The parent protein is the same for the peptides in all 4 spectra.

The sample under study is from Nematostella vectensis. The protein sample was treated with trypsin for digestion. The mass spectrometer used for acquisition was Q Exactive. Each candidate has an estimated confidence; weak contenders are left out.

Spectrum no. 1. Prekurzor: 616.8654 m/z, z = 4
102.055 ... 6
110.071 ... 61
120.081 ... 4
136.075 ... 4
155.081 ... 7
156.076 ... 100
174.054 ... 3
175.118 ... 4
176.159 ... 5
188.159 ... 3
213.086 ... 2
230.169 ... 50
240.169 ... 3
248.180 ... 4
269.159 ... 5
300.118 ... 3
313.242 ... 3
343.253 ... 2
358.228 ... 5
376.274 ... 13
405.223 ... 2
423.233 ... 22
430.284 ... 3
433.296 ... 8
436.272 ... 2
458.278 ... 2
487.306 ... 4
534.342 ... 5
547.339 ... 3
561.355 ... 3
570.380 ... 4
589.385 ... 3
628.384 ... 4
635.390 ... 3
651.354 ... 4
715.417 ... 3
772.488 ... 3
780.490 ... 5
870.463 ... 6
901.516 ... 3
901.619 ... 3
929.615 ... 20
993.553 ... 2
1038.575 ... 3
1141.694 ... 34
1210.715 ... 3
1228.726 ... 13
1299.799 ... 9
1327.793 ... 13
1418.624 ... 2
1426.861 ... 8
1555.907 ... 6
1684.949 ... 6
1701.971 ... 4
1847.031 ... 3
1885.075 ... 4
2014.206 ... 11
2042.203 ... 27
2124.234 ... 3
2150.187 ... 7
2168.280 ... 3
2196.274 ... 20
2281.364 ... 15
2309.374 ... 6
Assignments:
156.076 y1
269.159 y2
423.233 y4
780.490 y5
1038.575 y7
358.228 b1
929.615 b4
1141.694 b6
1228.726 b7
1327.793 b8
1426.861 b9
1555.907 b10
1684.949 b11
2042.203 b12
2196.274 b14
2309.374 b15
405.223 y4-H2O
1210.715 b7-H2O
901.619 a4
1299.799 a8
2014.206 a12
2168.280 a14
2281.364 a15
155.081 int. PG
213.086 int. PD
300.118 int. PDS
487.306 int. EK(+229.16)
715.417 int. VEEK(+229.16)
102.055 E immonium
110.071 H immonium
230.169 tag ion
Likeliest peptide: (+229.16)-QTIK(+229.16)PDSVVEEK(+229.16)PGIH
Confidence: secure
Next best: none close

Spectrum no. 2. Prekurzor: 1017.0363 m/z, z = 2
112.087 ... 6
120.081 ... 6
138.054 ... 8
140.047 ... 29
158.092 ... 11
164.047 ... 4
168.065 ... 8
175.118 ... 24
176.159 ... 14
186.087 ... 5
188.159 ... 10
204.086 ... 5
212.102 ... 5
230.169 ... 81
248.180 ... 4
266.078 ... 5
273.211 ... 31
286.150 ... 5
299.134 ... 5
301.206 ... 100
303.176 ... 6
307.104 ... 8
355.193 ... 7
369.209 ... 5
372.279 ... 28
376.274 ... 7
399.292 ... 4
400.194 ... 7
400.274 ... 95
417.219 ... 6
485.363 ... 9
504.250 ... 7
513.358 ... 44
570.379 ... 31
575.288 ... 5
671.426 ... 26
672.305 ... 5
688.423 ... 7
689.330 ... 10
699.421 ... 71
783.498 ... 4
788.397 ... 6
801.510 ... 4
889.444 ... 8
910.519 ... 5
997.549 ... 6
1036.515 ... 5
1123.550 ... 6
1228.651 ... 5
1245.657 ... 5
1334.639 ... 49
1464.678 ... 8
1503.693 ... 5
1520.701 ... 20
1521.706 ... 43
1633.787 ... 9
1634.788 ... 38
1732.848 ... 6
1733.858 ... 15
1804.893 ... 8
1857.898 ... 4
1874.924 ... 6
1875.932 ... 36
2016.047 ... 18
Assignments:
175.118 y1
303.176 y3
417.219 y4
504.250 y5
575.288 y6
689.330 y7
788.397 y8
889.444 y9
1036.515 y10
1123.550 y11
1334.639 y13
1520.701 y15
1633.787 y16
1732.848 y17
301.206 b1
400.274 b2
513.358 b3
570.379 b4
699.421 b5
910.519 b7
997.549 b8
1245.657 b10
158.092 y1-NH3
286.150 y3-NH3
400.194 y4-NH3
672.305 y7-NH3
273.211 a1
372.279 a2
485.363 a3
671.426 a5
186.087 int. NA
212.102 int. PN
299.134 int. PNS
112.087 R-NH3 immonium
120.081 F immonium
230.169 tag ion
Likeliest peptide: (+229.16)-AVLGQ(+0.98)PNSFTVNASNAGR
Confidence: secure
Next best: none close

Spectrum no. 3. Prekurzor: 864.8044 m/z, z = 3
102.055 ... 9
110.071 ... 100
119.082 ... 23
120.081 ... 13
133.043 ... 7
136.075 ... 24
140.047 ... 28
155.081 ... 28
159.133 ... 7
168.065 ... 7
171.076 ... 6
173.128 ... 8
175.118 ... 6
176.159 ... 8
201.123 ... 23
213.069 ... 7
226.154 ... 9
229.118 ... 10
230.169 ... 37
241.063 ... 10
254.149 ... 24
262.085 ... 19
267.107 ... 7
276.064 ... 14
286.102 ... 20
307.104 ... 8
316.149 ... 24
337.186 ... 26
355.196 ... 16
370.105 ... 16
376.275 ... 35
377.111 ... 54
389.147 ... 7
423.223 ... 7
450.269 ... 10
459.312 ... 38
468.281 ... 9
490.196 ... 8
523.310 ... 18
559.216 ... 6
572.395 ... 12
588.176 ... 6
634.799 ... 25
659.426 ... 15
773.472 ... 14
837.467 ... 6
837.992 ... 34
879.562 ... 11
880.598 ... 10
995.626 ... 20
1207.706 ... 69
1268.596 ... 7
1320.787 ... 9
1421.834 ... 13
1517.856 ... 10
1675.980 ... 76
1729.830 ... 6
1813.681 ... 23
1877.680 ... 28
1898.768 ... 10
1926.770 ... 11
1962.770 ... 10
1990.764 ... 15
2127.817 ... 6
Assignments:
376.275 y1
880.598 y3
995.626 y4
1207.706 y6
1320.787 y7
1421.834 y8
837.992 y11^2
262.085 b2
377.111 b3
490.196 b4
559.216 b5-H2O
254.149 int. PGV
316.149 int. DLS
355.196 int. PGVT
389.147 int. C(+57.02)DL
468.281 int. PGVTL
120.081 F immonium
133.043 C(cam) immonium
230.169 tag ion
Likeliest peptide: TC(+57.02)DLSLDIPGVTLPDDFK(+229.16)K(+229.16)
Confidence: secure
Next best: none close

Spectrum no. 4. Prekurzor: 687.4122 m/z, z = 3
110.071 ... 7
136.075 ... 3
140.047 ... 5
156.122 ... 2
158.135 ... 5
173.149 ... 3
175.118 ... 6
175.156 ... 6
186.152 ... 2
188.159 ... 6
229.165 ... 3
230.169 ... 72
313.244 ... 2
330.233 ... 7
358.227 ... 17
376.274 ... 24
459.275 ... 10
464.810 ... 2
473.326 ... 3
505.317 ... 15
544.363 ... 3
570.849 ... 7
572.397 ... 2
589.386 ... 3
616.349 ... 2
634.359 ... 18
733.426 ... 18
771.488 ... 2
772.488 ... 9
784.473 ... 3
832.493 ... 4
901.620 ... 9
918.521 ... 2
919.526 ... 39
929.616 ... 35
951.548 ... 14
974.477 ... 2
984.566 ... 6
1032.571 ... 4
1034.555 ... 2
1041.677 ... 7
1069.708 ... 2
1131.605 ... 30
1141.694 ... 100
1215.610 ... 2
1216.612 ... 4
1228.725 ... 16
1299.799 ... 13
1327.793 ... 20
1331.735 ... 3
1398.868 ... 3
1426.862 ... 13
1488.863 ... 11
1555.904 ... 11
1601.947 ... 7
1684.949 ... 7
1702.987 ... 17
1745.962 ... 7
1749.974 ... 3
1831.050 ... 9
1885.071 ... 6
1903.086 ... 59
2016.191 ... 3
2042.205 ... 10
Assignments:
376.274 y1
505.317 y2
634.359 y3
733.426 y4
832.493 y5
919.526 y6
1034.555 y7
1131.605 y8
1488.863 y9
1601.947 y10
1702.987 y11
358.227 b1
459.275 b2
929.616 b4
1141.694 b6
1228.725 b7
1327.793 b8
1426.862 b9
1555.904 b10
1684.949 b11
616.349 y3-H2O
330.233 a1
544.363 a3
901.620 a4
1299.799 a8
1398.868 a9
572.397 int. TIK(+229.16)
230.169 tag ion
Likeliest peptide: (+229.16)-QTIK(+229.16)PDSVVEEK(+229.16)
Confidence: secure
Next best: none close

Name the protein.
Calponin-homology (CH) domain-containing protein (NEMVEDRAFT_v1g239614, A7RNL3).